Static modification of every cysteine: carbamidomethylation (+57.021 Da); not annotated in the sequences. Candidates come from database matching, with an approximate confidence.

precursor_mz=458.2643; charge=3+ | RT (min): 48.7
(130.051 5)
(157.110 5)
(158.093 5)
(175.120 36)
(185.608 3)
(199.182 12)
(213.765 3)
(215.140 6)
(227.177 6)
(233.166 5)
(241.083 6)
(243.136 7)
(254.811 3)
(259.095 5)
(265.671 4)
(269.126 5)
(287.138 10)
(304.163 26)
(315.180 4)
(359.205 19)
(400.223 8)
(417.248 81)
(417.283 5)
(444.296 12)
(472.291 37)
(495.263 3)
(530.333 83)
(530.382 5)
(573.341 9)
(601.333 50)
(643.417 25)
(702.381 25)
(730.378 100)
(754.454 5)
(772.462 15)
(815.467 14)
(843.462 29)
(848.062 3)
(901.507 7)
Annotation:
m/z 157.110: y1-H2O
m/z 158.093: y1-NH3
m/z 175.120: y1
m/z 199.182: internal LL-CO
m/z 215.140: internal TL
m/z 227.177: internal LL
m/z 241.083: internal EE-H2O
m/z 243.136: internal LE
m/z 259.095: internal EE
m/z 265.671: y4^2
m/z 287.138: y2-NH3
m/z 304.163: y2
m/z 359.205: b3
m/z 400.223: y3-NH3
m/z 417.248: y3
m/z 444.296: a4
m/z 472.291: b4
m/z 530.333: y4
m/z 573.341: a5
m/z 601.333: b5
m/z 643.417: y5
m/z 702.381: a6
m/z 730.378: b6
m/z 754.454: y6-H2O
m/z 772.462: y6
m/z 815.467: a7
m/z 843.462: b7
m/z 901.507: y7
Rank 1: RTTLEELLIER - confident
PTMs: none; Calculated monoisotopic mass: 1371.7722 Da; Intensity explained: 93%; Cleavages seen: 8 of 10; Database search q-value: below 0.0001; Residues whose order the peaks leave open: R1-T3

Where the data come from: Digest: trypsin. The mass spectrometer used was Orbitrap Exploris 480, with HCD as the fragmentation method.